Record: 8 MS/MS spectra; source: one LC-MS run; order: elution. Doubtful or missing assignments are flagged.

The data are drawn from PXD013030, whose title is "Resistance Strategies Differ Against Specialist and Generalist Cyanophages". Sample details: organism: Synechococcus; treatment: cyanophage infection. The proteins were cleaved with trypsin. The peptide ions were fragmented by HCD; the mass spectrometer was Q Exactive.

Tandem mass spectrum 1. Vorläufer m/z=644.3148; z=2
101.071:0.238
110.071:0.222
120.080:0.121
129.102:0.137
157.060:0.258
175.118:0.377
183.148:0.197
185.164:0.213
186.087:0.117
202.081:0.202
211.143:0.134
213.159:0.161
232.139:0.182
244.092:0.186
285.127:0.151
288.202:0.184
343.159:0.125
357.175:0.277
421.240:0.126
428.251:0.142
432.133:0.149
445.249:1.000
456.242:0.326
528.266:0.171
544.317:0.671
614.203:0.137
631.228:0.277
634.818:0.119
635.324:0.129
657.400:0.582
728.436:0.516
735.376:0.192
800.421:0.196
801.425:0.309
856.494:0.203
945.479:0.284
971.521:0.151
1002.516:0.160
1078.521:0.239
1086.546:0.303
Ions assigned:
  175.118 y1 +R
  232.139 y2 +G
  445.249 y5 +GGV
  544.317 y6 +V
  657.400 y7 +L
  728.436 y8 +A
  856.494 y9 +Q
  971.521 y10 +D
  1086.546 y11 +D
  202.081 b2 +[+57.0215]-GS
  432.133 b4 +DD
  631.228 b6 +QA
  614.203 b6-NH3
  185.164 int(LV-CO)
  213.159 int(LV)
  244.092 int(DQ)
  101.071 Q immonium
Suggested sequence: [+57.0215]-GSDDQALVGGVGR, probability 70%

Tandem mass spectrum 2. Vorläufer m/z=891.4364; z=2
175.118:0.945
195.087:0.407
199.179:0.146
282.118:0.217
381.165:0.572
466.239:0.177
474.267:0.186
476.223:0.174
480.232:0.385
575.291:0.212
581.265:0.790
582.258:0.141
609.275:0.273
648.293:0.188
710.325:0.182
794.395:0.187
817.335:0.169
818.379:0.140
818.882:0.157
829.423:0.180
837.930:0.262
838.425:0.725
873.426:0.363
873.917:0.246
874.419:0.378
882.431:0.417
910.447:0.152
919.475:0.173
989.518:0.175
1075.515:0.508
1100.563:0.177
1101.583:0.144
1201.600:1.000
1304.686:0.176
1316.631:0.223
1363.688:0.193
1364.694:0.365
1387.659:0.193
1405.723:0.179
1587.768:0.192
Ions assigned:
  989.518 y8
  1201.600 y10 +PD
  1316.631 y11 +D
  1387.659 y12 +A
  1587.768 y14 +SL
  794.395 y14++
  195.087 b2 +GH
  282.118 b3 +S
  466.239 b5 +LA
  581.265 b6 +D
  818.379 b15++
  882.431 parent-H2O++
  818.882 b15++ isotope
Suggested sequence: GHSLADPDE[+14.0157]LR[+14.0157]SAEEK, probability 10% or GHSLADPDE[+14.0157]LRSAE[+14.0157]EK, probability 5% or GHSLADPDE[+14.0157]LRSAEE[+14.0157]K, probability 5% or GHSLADPDELR[+14.0157]SAE[+14.0157]EK, probability 5%
The peaks do not settle the modification site.

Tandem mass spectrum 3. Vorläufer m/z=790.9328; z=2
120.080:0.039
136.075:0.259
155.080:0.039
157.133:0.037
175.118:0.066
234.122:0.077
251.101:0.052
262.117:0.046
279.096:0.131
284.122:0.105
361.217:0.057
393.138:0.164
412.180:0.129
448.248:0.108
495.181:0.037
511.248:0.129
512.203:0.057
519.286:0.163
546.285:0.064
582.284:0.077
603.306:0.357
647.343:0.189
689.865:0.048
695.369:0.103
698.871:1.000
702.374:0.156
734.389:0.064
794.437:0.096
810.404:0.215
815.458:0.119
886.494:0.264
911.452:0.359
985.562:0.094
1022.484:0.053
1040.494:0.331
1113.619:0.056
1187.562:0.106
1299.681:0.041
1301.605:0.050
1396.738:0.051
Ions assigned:
  546.285 y6
  603.306 y7 +G
  702.374 y8 +V
  815.458 y9 +L
  886.494 y10 +A
  985.562 y11 +V
Suggested sequence: ISAGEHVALVGPTGSGK as its M+1 isotope, probability 90%
Theoretical neutral mass: 1578.8366 Da
Share of listed intensity explained: 19%
Bonds covered: 6 of 16
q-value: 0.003

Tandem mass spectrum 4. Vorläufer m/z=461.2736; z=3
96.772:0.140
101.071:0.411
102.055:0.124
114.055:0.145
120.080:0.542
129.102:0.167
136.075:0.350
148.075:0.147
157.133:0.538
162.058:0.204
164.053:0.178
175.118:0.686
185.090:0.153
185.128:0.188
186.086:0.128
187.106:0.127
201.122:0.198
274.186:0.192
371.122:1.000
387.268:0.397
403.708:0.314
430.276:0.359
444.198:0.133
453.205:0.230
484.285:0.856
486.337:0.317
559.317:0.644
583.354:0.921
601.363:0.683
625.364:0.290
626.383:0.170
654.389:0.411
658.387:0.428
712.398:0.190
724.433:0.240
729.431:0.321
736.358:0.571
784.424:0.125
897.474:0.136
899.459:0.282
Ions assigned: none made
Suggested sequence: unassigned

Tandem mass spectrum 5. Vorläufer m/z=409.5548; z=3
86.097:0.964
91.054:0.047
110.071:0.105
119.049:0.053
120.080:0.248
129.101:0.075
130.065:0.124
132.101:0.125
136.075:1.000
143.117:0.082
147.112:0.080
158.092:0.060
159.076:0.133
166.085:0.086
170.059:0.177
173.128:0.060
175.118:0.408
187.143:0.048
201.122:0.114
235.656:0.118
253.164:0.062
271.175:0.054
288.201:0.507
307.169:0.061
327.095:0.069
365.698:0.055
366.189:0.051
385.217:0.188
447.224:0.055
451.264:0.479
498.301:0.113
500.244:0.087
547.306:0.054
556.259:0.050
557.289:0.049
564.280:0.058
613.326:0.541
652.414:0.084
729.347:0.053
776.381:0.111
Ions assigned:
  175.118 y1 +R
  288.201 y2 +L
  451.264 y3 +Y
  729.347 y5 +DY
  557.289 y8++ +RDL
  385.217 b3 +IRD
  498.301 b4 +L
  613.326 b5 +D
  307.169 b5++
  158.092 y1-NH3
  271.175 y2-NH3
  253.164 b2-NH3
  500.244 int(RDLD)
  86.097 L/I immonium
  136.075 Y immonium
Suggested sequence: IRDLDYYLR, probability 85% or LRDLDYYLR, probability 15%
These differ only by I and L, which have the same mass.
Theoretical neutral mass: 1225.6455 Da
Share of listed intensity explained: 67%
Bonds covered: 7 of 8

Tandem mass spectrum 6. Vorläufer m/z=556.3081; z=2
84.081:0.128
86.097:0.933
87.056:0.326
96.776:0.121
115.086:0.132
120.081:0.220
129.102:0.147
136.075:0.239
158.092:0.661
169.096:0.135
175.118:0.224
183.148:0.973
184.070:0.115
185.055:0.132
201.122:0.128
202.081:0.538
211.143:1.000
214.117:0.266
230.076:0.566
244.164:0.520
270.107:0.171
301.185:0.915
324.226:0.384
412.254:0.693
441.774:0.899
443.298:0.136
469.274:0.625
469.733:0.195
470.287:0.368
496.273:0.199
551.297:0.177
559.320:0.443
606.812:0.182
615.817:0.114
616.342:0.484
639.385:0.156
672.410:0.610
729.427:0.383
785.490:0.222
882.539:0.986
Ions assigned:
  244.164 y2 +PK
  412.254 y4 +PA
  559.320 y5 +F
  672.410 y6 +L
  785.490 y7 +L
  882.539 y8 +P
  441.774 y8++
  230.076 b2 +[+57.0215]-GD
  129.102 y1-H2O
  87.056 a1
  202.081 a2
  169.096 int(PA)
  183.148 int(PL-CO)
  211.143 int(PL)
  324.226 int(PLL)
  639.385 int(PLLFPA)
  84.081 K-NH3 immonium
  86.097 L/I immonium
  120.081 F immonium
Suggested sequence: [+57.0215]-GDPLLFPAPK, probability 50% or [+57.0215]-GDPILFPAPK, probability 20%
These differ only by I and L, which have the same mass.

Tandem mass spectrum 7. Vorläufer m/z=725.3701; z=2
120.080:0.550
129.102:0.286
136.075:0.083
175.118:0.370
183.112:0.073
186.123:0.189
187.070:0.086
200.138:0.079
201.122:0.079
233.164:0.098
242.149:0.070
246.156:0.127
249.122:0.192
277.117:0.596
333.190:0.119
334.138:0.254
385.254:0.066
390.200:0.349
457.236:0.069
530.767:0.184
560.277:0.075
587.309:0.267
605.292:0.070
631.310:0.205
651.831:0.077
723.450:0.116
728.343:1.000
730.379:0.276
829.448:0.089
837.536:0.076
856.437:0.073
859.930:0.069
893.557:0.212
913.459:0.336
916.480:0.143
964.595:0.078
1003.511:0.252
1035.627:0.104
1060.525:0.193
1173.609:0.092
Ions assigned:
  175.118 y1 +R
  728.343 y6
  856.437 y7 +K
  913.459 y8 +G
  457.236 y8++
  1060.525 y9 +F
  530.767 y9++
  1173.609 y10 +L
  587.309 y10++
  651.831 y11++ +E
  277.117 b2 +FE
  390.200 b3 +L
  249.122 a2
  186.123 int(GK)
  333.190 int(FGK)
  120.080 F immonium
Suggested sequence: FELFGKPGHFDR, probability 90%
Theoretical neutral mass: 1448.7201 Da
Share of listed intensity explained: 60%
Bonds covered: 7 of 11
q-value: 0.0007

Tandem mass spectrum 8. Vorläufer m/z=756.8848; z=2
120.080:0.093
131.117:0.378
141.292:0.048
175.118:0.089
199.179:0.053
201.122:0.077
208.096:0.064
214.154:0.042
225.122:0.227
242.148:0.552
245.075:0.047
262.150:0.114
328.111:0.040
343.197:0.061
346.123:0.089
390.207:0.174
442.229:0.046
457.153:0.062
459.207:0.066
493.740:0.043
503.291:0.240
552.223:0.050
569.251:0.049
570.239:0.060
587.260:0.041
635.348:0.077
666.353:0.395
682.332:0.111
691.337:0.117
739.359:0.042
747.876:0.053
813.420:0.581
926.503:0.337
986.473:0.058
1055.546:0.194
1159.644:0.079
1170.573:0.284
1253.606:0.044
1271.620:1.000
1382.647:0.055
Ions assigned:
  175.118 y1 +R
  262.150 y2 +S
  390.207 y3 +Q
  503.291 y4 +L
  666.353 y5 +Y
  813.420 y6 +F
  926.503 y7 +L
  201.122 b2 +IS
  459.207 b4 +ED[+14.0157]
  587.260 b5 +Q
  1382.647 y11-NH3
  691.337 y11-H2O++
  569.251 b5-H2O
  570.239 b5-NH3
  682.332 b6-H2O
  747.876 parent-H2O++
  214.154 int(QL-CO)
  242.148 int(QL)
  328.111 int(SED[+14.0157]-H2O)
  346.123 int(SED[+14.0157])
  120.080 F immonium
Suggested sequence: ISED[+14.0157]QLFYLQSR, probability 55% or ISE[+14.0157]DQLFYLQSR, probability 35%
The peaks do not settle the modification site.